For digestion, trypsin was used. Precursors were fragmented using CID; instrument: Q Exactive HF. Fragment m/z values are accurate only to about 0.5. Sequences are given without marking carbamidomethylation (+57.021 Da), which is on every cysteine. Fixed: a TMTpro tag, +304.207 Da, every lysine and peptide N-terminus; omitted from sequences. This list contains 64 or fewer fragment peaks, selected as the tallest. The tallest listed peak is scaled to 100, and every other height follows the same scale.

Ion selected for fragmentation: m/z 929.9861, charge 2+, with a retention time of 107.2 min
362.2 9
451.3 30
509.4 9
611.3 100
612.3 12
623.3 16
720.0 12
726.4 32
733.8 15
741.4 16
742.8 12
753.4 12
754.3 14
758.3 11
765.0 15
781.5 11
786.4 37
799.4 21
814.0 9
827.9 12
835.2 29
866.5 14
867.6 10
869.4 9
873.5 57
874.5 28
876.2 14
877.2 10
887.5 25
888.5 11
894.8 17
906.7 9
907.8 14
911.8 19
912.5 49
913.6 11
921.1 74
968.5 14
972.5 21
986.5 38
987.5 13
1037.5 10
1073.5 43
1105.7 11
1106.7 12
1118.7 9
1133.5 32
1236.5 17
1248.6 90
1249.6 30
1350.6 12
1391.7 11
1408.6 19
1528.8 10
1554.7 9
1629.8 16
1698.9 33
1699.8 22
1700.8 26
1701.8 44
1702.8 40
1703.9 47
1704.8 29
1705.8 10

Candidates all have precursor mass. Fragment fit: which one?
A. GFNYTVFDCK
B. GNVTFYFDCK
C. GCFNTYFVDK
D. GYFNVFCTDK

The peptide is GFNYTVFDCK (A). b and y ions matched to peaks: 17 for A, 9 for B, 3 for C and 6 for D.

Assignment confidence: near certain, 99%
Assignments: y1 451.3, y2 611.3, y3 726.4, y4 873.5, y5 972.5, y6 1073.5, y7 1236.5, y8 1350.6, b1 362.2, b2 509.4, b3 623.3, b4 786.4, b5 887.5, b6 986.5, b7 1133.5, b8 1248.6, b9 1408.6, b5-H2O 869.4, b6-H2O 968.5, a4 758.3, parent-H2O++ 921.1, y2 iso1 612.3, y4 iso1 874.5, b5 iso1 888.5, b6 iso1 987.5, b8 iso1 1249.6